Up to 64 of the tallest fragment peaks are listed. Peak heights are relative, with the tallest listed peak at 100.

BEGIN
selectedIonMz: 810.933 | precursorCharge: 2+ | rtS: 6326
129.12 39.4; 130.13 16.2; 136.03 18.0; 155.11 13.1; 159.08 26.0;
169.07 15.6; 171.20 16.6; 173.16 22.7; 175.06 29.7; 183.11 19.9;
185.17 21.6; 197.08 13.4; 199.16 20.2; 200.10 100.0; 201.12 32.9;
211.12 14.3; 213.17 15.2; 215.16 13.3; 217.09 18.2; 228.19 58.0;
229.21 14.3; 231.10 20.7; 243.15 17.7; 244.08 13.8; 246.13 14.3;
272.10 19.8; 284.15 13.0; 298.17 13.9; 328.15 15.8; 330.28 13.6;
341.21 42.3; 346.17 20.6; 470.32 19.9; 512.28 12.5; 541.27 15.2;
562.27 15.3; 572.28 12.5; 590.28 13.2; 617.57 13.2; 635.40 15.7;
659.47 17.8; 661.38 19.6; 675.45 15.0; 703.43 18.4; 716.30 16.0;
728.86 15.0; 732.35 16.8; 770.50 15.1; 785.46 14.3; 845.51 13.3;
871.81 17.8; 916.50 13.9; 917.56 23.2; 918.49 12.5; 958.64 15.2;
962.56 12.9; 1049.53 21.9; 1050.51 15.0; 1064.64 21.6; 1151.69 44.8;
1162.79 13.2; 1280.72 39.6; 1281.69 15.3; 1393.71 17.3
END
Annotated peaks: 175.06 is y1 +R; 617.57 is y6; 716.30 is y7 +V; 962.56 is y9 +FV; 1049.53 is y10 +S; 1162.79 is y11 +L; 217.09 is b2 +ES; 346.17 is b3 +E; 572.28 is b5 +IL; 659.47 is b6 +S; 272.10 is y2-NH3; 199.16 is b2-H2O; 328.15 is b3-H2O; 1050.51 is y10 M+1
Proposed peptides:
  ESEILSFVVAGLSNR (prob. 0.90)
Modified residues: none | Chemical formula: C71H117N19O24 | Intensity explained: 19% | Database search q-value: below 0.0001 | Measured neutral mass: 1619.851 Da | Residues the ladder does not order: E1-S2, F7-V8, A10-N14

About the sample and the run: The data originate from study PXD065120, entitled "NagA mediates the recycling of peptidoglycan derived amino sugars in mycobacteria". Sample species: Mycolicibacterium smegmatis. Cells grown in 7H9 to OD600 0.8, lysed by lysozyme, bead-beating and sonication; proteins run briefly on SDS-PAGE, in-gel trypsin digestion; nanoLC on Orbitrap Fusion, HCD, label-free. Digestion enzyme: trypsin. The instrument used was Orbitrap Fusion. Fragment masses are of low resolution, good to about 0.5 m/z.